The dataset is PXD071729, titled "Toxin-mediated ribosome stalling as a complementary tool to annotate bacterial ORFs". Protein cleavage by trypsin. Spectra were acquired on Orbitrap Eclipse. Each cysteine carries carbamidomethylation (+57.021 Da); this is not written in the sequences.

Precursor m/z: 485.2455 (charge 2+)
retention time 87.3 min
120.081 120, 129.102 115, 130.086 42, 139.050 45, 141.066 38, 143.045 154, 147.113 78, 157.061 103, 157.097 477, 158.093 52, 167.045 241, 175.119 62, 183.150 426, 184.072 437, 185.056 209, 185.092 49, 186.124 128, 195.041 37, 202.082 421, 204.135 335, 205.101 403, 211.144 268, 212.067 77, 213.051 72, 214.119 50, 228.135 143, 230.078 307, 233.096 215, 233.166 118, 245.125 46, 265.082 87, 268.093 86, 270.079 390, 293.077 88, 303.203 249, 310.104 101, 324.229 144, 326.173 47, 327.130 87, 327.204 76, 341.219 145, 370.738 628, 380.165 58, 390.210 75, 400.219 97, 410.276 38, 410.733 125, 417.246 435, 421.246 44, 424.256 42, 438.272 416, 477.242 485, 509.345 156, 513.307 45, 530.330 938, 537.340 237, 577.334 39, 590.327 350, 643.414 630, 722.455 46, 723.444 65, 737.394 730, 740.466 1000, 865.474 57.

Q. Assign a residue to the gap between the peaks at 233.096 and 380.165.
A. The peaks are 147.069 apart, matching phenylalanine (F) with residue mass 147.068.

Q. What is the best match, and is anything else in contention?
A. TMFISGASR, almost certain

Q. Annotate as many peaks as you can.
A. {"imm(F)": 120.081, "y1-NH3": 158.093, "y1": 175.119, "a2": 205.101, "b2": 233.096, "y2-NH3": 245.125, "b3": 380.165, "y4": 390.210, "y5": 477.242, "y6": 590.327, "y7": 737.394}
Probably co-isolated: NDPLLNVGK, 2+, precursor 485.27. Ions: y1 147.113, y2 204.135, b2 230.078, y3 303.203, b3 327.130, y4 417.246, y5 530.330, y6 643.414, y7 740.466